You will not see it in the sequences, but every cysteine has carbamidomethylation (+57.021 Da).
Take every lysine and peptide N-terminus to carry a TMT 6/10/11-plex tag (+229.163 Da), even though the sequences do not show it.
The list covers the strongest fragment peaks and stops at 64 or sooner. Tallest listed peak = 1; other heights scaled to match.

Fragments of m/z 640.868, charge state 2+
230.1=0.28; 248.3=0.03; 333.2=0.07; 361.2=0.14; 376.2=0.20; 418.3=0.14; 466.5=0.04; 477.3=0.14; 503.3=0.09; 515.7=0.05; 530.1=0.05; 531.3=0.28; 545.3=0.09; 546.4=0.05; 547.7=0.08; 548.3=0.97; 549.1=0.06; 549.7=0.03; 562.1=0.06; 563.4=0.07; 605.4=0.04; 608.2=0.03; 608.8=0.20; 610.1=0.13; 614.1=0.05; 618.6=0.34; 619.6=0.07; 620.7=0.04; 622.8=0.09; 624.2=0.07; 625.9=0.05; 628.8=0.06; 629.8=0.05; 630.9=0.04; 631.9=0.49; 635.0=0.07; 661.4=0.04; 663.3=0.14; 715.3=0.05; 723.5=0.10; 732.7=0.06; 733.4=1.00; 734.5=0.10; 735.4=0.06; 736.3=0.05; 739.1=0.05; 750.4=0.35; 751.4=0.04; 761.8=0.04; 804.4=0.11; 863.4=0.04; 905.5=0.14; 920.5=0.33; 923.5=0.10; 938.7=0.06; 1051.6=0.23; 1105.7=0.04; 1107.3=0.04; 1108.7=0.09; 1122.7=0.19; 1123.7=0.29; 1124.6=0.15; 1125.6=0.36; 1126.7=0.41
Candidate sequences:
- MGLSDATK: almost certain
Share of listed intensity explained: 51% | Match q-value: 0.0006 | Species: Paratrimastix pyriformis | Stretches of unproven order: none
Peak assignments:
- 376.2: y1
- 477.3: y2
- 548.3: y3
- 663.3: y4
- 750.4: y5
- 920.5: y7
- 361.2: b1
- 418.3: b2
- 531.3: b3
- 733.4: b5
- 804.4: b6
- 905.5: b7
- 715.3: b5-H2O
- 333.2: a1
- 503.3: a3
- 631.9: precursor-H2O++
- 734.5: b5 M+1
- 751.4: y5 M+1

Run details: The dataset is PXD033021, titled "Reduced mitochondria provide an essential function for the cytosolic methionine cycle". Sample from Paratrimastix pyriformis. Sample details: material: cells; tmt channels: differential centrifugation subcellular fractions (LOPIT). The digest was prepared with trypsin. Note that the data were acquired on Orbitrap Fusion with CID fragmentation. Expect fragment mass errors of up to 0.5 m/z.